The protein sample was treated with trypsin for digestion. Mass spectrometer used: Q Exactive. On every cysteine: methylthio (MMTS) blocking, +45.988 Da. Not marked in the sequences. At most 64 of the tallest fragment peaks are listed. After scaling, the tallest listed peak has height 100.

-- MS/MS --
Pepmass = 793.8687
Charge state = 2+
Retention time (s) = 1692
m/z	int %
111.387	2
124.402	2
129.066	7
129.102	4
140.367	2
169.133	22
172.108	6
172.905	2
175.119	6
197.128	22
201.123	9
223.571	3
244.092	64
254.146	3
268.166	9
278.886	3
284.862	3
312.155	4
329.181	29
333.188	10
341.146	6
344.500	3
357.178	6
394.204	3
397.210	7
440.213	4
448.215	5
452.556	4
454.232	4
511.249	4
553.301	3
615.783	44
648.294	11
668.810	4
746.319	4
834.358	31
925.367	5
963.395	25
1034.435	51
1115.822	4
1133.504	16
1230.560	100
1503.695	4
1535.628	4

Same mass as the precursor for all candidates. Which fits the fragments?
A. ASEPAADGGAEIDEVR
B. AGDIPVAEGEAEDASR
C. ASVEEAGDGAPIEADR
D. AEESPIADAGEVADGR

Choice B, AGDIPVAEGEAEDASR. b and y ion matches: 1 for A, 15 for B, 1 for C and 1 for D.

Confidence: 99%
Ion assignments: 129.07 = b2, 169.13 = internal-PV-28, 175.12 = y1, 197.13 = internal-PV, 244.09 = b3, 268.17 = internal-PVA, 329.18 = a4, 333.19 = y3, 357.18 = b4, 397.21 = internal-PVAE, 448.22 = y4, 454.23 = b5, 553.30 = b6, 615.78 = y12(2+), 648.29 = y6, 834.36 = y8, 963.40 = y9, 1034.44 = y10, 1133.50 = y11, 1230.56 = y12